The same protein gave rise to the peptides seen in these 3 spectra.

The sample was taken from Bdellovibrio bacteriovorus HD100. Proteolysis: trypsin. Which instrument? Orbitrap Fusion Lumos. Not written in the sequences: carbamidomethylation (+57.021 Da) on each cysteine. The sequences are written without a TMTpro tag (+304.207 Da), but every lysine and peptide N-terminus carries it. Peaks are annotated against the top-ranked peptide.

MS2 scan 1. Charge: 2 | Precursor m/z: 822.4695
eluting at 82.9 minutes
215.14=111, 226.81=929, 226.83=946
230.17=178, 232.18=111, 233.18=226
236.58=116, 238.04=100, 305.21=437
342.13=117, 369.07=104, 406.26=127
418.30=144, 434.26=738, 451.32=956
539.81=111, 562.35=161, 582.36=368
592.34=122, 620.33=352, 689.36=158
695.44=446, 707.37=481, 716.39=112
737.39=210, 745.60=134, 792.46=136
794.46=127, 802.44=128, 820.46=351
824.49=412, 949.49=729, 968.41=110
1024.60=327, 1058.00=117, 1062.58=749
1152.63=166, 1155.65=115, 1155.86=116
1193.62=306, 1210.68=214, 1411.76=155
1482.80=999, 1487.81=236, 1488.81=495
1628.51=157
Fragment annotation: 305.21 (tag ion) | 406.26 (a1) | 434.26 (b1) | 451.32 (y1) | 582.36 (y2) | 592.34 (a2) | 620.33 (b2) | 689.36 (b3-H2O) | 695.44 (y3) | 707.37 (b3) | 792.46 (a4) | 802.44 (b4-H2O) | 820.46 (b4) | 824.49 (y4) | 949.49 (b5) | 1024.60 (y6) | 1062.58 (b6) | 1193.62 (b7) | 1210.68 (y7)
Interpretation: EWSIELMK (firm, 99%)

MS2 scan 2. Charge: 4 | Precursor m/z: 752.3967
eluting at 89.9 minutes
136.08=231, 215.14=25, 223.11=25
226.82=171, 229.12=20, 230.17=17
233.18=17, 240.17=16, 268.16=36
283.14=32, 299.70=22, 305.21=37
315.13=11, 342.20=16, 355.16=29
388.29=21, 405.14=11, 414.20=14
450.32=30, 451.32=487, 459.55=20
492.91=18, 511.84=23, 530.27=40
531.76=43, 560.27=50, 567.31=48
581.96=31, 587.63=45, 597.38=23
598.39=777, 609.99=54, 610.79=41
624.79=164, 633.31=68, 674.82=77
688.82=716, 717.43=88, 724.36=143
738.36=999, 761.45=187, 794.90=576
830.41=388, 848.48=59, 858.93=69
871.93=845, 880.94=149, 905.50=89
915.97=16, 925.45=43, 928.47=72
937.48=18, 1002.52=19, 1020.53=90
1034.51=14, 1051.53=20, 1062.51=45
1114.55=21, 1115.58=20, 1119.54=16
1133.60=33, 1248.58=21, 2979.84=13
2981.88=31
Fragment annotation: 136.08 (imm Y) | 215.14 (internal TI) | 229.12 (internal LD) | 299.70 (y2(2+)) | 305.21 (tag ion) | 315.13 (internal GEQ) | 342.20 (internal ILD) | 414.20 (internal GEQV) | 451.32 (y1) | 531.76 (b6(2+)) | 560.27 (b7(2+)) | 567.31 (b2) | 598.39 (y2) | 624.79 (b8(2+)) | 688.82 (b9(2+)) | 738.36 (b10(2+)) | 761.45 (y3) | 794.90 (b11(2+)) | 830.41 (b12(2+)) | 848.48 (y4) | 871.93 (b13-H2O(2+)) | 880.94 (b13(2+)) | 905.50 (y5) | 925.45 (b5) | 928.47 (b14-H2O(2+)) | 937.48 (b14(2+)) | 1002.52 (y6-H2O) | 1020.53 (y6) | 1051.53 (b16(2+)) | 1062.51 (b6) | 1114.55 (b18-H2O(2+)) | 1119.54 (b7) | 1133.60 (y7) | 1248.58 (b8)
Interpretation: FDEQTHGEQVLATILDGSYFK (firm, 99%)

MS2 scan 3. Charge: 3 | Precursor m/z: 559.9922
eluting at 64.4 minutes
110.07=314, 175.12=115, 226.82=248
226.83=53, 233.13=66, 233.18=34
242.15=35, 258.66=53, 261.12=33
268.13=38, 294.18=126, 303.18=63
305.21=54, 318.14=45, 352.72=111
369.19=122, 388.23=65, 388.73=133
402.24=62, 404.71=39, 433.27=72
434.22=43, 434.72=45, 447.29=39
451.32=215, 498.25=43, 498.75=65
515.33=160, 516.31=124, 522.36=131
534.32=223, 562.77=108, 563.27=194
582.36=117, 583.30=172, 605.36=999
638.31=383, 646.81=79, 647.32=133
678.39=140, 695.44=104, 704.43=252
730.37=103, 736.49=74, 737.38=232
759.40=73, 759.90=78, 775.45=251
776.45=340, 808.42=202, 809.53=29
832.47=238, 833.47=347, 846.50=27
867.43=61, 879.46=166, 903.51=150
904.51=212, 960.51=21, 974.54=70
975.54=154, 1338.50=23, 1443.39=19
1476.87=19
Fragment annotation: 175.12 (y1) | 242.15 (internal AVA) | 305.21 (tag ion) | 318.14 (internal GPY) | 388.23 (y6(2+)) | 402.24 (y3) | 433.27 (b2) | 515.33 (y4) | 516.31 (b3-H2O) | 534.32 (b3) | 605.36 (b4) | 678.39 (y5) | 704.43 (b5) | 775.45 (y6) | 832.47 (y7) | 846.50 (b7) | 974.54 (y9)
Interpretation: GATAVAAGPYINIR (firm, 99%)

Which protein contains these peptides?
Arginine--tRNA ligase (argS, Q6MLI2).

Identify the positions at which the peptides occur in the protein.
GATAVAAGPYINIR (76-89), FDEQTHGEQVLATILDGSYFK (90-110), EWSIELMK (245-252).

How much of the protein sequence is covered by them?
7% of the protein: 43 of 580 residues.